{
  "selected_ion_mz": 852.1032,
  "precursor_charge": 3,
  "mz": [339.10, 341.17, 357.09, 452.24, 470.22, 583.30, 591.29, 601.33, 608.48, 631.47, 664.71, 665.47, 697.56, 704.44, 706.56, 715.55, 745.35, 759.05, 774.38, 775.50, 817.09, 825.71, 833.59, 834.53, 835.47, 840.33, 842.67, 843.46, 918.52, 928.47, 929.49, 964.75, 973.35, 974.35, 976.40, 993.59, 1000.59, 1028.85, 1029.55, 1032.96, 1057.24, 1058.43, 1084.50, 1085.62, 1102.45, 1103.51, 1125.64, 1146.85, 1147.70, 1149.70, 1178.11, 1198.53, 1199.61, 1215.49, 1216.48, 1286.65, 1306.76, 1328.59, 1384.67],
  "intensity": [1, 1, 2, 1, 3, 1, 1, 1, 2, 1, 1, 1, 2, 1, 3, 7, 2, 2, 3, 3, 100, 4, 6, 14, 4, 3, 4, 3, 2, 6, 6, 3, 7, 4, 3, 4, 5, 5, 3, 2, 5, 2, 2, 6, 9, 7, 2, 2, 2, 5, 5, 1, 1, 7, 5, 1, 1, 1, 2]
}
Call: AQNAIAGE(cam)GMGISHELITLEISSR, low, 50%; AQNAIAGEGM(cam)GISHELITLEISSR, very low, 10%
The doubt is over which residue is modified.
Ion assignments, taking the likeliest candidate: 993.59 = y18²⁺ | 1085.62 = y20²⁺ +IA | 1178.11 = y22²⁺ +NA | 1000.59 = b10 | 834.53 = y15-H2O²⁺

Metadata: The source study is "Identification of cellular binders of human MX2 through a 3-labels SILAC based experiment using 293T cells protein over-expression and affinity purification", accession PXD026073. Sample organism: Homo sapiens. Experimental condition: strain: 293T; material: cell lysate; extract: streptavidin affinity purification. The proteins had been digested by trypsin. Instrument = LTQ Orbitrap Velos. Fragment masses are of low resolution, good to about 0.5 m/z.